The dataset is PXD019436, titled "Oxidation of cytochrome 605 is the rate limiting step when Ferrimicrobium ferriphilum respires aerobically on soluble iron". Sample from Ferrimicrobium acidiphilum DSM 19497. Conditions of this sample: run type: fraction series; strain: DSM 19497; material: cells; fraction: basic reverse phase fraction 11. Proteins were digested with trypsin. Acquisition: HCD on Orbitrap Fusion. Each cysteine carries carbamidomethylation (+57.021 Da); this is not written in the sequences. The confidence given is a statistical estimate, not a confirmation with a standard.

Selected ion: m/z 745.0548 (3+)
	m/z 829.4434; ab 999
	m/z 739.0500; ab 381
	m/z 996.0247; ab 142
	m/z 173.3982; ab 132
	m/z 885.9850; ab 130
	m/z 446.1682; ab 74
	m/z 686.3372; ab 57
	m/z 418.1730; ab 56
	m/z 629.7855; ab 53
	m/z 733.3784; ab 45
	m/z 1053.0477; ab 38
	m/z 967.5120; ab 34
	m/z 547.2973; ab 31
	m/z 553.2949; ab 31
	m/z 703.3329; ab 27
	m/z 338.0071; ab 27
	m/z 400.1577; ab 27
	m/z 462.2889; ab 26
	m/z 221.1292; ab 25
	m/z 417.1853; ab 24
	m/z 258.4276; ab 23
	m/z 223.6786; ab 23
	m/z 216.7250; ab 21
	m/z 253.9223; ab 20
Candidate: QNGYIPGVRPGQATQQYLSR
Conf.: good, 90%
Also possible: none in contention
Modified residues: none; Formula: C97H153N31O30; Cleavages seen: 5 of 19; Source protein: Protein translocase subunit SecY (secY, A0A0D8FYR4); Precursor neutral mass: 2232.143 Da; Residues whose order the peaks leave open: P6-R20
Interpreted peaks: 829.44 (y(15)^2) | 885.99 (y(16)^2) | 967.51 (y(17)^2) | 996.02 (y(18)^2) | 1053.05 (y(19)^2) | 446.17 (b(4)-17) | 739.05 (parent-18^3)